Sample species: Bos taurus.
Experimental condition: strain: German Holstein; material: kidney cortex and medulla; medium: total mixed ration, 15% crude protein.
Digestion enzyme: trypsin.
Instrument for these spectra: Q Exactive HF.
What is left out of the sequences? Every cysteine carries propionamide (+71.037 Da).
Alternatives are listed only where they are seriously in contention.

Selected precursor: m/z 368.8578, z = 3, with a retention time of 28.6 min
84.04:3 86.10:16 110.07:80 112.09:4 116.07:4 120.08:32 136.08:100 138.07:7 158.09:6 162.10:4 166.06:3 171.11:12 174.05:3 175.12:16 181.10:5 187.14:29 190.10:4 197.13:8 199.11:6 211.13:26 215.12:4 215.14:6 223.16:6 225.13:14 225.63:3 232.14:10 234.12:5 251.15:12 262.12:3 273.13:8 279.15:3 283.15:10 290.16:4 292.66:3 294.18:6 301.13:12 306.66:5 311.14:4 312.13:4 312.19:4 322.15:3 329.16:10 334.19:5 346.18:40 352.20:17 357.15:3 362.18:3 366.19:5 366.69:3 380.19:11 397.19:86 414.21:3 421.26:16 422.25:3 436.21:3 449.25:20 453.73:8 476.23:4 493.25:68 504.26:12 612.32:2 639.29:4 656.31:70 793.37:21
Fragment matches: 175.12 [y1 +R], 232.14 [y2 +G], 346.18 [y3 +N], 493.25 [y4 +F], 656.31 [y5 +Y], 793.37 [y6 +H], 397.19 [y6^2], 453.73 [y7^2 +L], 504.26 [y8^2 +T], 199.11 [b2 +PT], 312.19 [b3 +L], 449.25 [b4 +H], 225.13 [b4^2], 612.32 [b5 +Y], 306.66 [b5^2], 380.19 [b6^2 +F], 158.09 [y1-NH3], 215.12 [y2-NH3], 329.16 [y3-NH3], 476.23 [y4-NH3], 639.29 [y5-NH3], 181.10 [b2-H2O], 294.18 [b3-H2O], 171.11 [a2], 421.26 [a4], 187.14 [int TL-CO], 197.13 [int TL-H2O], 215.14 [int TL], 223.16 [int LH-CO], 234.12 [int FN-CO], 251.15 [int LH], 262.12 [int FN], 273.13 [int HY-CO], 301.13 [int HY], 334.19 [int TLH-H2O], 352.20 [int TLH], 414.21 [int LHY], 86.10 [immonium L/I], 110.07 [immonium H], 112.09 [immonium R-NH3], 120.08 [immonium F], 136.08 [immonium Y]
Candidate: PTLHYFNGR
ID confidence: very strong
Mods: none
Molecular formula: C51H73N15O13
Intensity explained: 88%
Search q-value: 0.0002
From protein: Glutathione S-transferase A1 (GSTA1, Q28035)
Protein's organism: Bos taurus